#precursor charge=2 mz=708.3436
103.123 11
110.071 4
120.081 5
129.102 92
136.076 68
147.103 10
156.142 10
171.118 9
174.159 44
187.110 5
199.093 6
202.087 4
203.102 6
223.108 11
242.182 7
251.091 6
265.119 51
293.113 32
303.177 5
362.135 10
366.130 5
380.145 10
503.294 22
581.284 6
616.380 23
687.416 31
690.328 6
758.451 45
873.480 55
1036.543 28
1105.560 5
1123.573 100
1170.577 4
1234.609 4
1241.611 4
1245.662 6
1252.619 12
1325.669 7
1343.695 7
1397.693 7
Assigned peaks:
mz,ion
1123.573,y10
136.076,Y immonium
873.480,y8
265.119,a2
758.451,y7
293.113,b2
687.416,y6
1036.543,y9
616.380,y5
503.294,y4
1252.619,y11
380.145,b3
362.135,b3-H2O
1105.560,y10-H2O
366.130,int SYD
303.177,y2
1234.609,y11-H2O
Possible sequences:
* YESYDAALSLQR (99%)
PTMs: none
Precursor mass error: -0.1 ppm
Explained intensity: 64%
Cleavages seen: 9 of 11
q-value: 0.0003
Observed mass: 1414.673 Da
Residues the ladder does not order: S9-L10, Q11-R12

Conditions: The protein sample was treated with trypsin for digestion.